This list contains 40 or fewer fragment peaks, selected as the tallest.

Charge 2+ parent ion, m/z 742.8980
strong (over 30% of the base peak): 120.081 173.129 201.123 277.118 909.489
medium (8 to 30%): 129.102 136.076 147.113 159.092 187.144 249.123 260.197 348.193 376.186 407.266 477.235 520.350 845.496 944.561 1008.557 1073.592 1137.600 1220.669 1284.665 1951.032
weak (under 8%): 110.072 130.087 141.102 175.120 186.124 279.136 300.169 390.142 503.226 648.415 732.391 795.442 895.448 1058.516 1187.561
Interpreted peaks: 147.113 = y1 +K | 260.197 = y2 +L | 407.266 = y3 +F | 520.350 = y4 +L | 648.415 = y5 +Q | 795.442 = y6 +M[Oxidation] | 909.489 = y7 +N | 1008.557 = y8 +V | 1137.600 = y9 +E | 1284.665 = y10 +F | 201.123 = b2 +TV | 348.193 = b3 +F | 477.235 = b4 +E | 129.102 = y1-18 | 130.087 = y1-17 | 944.561 = y8-64 | 1220.669 = y10-64 | 173.129 = a2 | 249.123 = internal FE-28 | 277.118 = internal FE | 376.186 = internal VFE | 390.142 = internal NM[Oxidation]Q | 503.226 = internal NM[Oxidation]QL | 120.081 = imm F
ID: TVFEVNM[Oxidation]QLFLK (high, 99%)
Molecular formula: C69H109N15O19S; Theoretical neutral mass: 1483.7745 Da; Bonds covered: 10 of 11; From protein: GB1/RHD3-type G domain-containing protein (SEY1, A0A8S8ZF01); Position in protein: 167-178; Protein's organism: Sordaria macrospora; Observed mass: 1483.781 Da

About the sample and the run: The origin of the sample is Sordaria macrospora. Conditions of this sample: material: mycelium; medium: biomalt maize medium (BMM), liquid; time: 3 days growth; extract: anti-TagRFP-T pulldown, in-gel tryptic digest. The sample was digested using trypsin. Instrument for these spectra: Q Exactive HF. The software merged each recognised isotope cluster into one peak at charge 1.